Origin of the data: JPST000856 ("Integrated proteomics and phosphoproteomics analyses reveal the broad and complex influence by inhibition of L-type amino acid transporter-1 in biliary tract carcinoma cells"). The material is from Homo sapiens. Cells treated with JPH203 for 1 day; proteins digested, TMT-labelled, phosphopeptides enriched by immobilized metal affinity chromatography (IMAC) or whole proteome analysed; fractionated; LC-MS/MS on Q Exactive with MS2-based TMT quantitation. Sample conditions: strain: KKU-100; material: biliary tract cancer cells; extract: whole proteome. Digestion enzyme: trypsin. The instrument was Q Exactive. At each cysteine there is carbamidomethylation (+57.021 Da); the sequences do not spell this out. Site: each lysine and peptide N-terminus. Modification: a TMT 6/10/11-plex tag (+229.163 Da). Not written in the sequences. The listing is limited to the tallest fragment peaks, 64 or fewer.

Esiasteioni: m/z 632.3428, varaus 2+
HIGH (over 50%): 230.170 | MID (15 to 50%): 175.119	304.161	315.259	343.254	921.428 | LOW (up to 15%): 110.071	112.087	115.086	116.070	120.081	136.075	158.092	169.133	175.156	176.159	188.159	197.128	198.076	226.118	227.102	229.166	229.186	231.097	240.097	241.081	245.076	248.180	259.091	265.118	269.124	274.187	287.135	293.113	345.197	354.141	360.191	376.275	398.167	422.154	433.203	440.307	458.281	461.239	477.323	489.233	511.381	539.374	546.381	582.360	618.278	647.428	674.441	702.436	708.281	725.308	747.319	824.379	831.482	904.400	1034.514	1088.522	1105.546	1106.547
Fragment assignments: {"175.119": "y1 +R", "304.161": "y2 +E", "433.203": "y3 +E", "725.308": "y5 +YE", "824.379": "y6 +V", "921.428": "y7 +P", "343.254": "b1 +I", "440.307": "b2 +P", "539.374": "b3 +V", "702.436": "b4 +Y", "831.482": "b5 +E", "158.092": "y1-NH3", "287.135": "y2-NH3", "708.281": "y5-NH3", "904.400": "y7-NH3", "315.259": "a1", "511.381": "a3", "674.441": "a4", "169.133": "int PV-CO", "197.128": "int PV", "231.097": "int EE-CO", "241.081": "int EE-H2O", "259.091": "int EE", "265.118": "int YE-CO", "293.113": "int YE", "360.191": "int PVY", "422.154": "int YEE", "489.233": "int PVYE", "618.278": "int PVYEE", "747.319": "int PVYEEE", "112.087": "imm. R-NH3", "136.075": "imm. Y", "230.170": "whole tag"}
Interpretation: IPVYEEER
P(correct): 0.99
Alternative assignments: none
Modified residues: only the fixed ones; Formula: C54[13C]4H91N12[15N]O18; Calculated mass: 1262.6710 Da; Precursor error: +0.1 ppm; Explained intensity: 77%; Bonds covered: 7 of 7; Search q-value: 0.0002; Source protein: Metal transporter CNNM3 (CNNM3, Q8NE01); Neutral mass: 1262.671 Da; Order taken from the database: none